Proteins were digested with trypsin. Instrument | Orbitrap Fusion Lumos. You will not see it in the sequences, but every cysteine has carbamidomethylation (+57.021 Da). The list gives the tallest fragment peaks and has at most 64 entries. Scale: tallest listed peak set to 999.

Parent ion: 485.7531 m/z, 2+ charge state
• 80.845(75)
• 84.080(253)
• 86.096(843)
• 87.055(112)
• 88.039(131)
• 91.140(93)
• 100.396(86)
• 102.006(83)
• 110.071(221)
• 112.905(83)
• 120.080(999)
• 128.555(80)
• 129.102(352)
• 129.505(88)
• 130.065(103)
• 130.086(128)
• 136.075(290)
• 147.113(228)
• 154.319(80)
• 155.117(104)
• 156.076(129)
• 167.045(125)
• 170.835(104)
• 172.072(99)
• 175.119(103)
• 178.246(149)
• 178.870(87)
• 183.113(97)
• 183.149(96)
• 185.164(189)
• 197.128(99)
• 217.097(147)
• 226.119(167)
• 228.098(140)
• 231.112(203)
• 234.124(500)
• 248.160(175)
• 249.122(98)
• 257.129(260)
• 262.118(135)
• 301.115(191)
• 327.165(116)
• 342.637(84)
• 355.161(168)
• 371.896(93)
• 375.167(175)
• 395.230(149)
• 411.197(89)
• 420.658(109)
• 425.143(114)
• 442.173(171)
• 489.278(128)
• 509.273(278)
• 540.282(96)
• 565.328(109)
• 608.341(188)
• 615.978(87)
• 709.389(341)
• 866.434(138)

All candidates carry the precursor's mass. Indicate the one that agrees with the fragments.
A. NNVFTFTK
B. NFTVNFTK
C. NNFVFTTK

Option B, NFTVNFTK.

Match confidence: firm
Peak identities: y1 147.113, y2 248.160, y3 395.230, y4 509.273, y5 608.341, y6 709.389, b2 262.118, y1-H2O 129.102, y1-NH3 130.086, a1 87.055, a2 234.124, K-NH3 immonium 84.080, F immonium 120.080